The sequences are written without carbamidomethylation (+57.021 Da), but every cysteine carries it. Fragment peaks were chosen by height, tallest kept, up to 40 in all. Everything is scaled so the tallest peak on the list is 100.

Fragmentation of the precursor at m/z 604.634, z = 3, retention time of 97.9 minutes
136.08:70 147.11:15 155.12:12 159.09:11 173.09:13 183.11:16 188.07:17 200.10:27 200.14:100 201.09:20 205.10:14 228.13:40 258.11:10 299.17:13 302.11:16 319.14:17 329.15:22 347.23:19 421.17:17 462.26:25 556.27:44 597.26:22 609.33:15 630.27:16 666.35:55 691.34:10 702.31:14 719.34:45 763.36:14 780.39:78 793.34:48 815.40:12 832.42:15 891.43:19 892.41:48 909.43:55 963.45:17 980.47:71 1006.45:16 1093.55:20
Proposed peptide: NIAQEYLAENGFDTVK (0.99)
Formula: C80H122N20O28
Calculated monoisotopic mass: 1810.8737 Da
Source protein: Endonuclease CUE2 (CUE2, P36075)
Measured neutral mass: 1810.880 Da
Residues the ladder does not order: N1-I2, Q4-E5, T14-V15
Matched peaks:
136.08 70 Imm-Y
147.11 15 y1
155.12 12 ?
159.09 11 ?
173.09 13 internal AE-CO
183.11 16 ?
188.07 17 ?
200.10 27 internal AQ
200.14 100 a2
201.09 20 internal AE
205.10 14 internal GF
228.13 40 b2
258.11 10 internal QE
299.17 13 b3
302.11 16 ?
319.14 17 internal NGF
329.15 22 internal AQE
347.23 19 y3
421.17 17 internal QEY
462.26 25 y4
556.27 44 b5
597.26 22 ?
609.33 15 y5
630.27 16 ?
666.35 55 y6
691.34 10 a6
702.31 14 b6-NH3
719.34 45 b6
763.36 14 y7-NH3
780.39 78 y7
793.34 48 ?
815.40 12 b7-NH3
832.42 15 b7
891.43 19 y8-H2O
892.41 48 y8-NH3
909.43 55 y8
963.45 17 y9-NH3
980.47 71 y9
1006.45 16 ?
1093.55 20 y10

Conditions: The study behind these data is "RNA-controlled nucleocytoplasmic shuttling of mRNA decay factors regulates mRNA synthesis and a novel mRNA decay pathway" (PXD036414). Species: Saccharomyces cerevisiae. Experimental condition: treatment: anti-FLAG pull-down (bait Xrn1-FLAG); extract: SDS-PAGE in-gel tryptic digest. Proteins were proteolysed with trypsin. The measurements used Q Exactive as the mass spectrometer and HCD for fragmentation.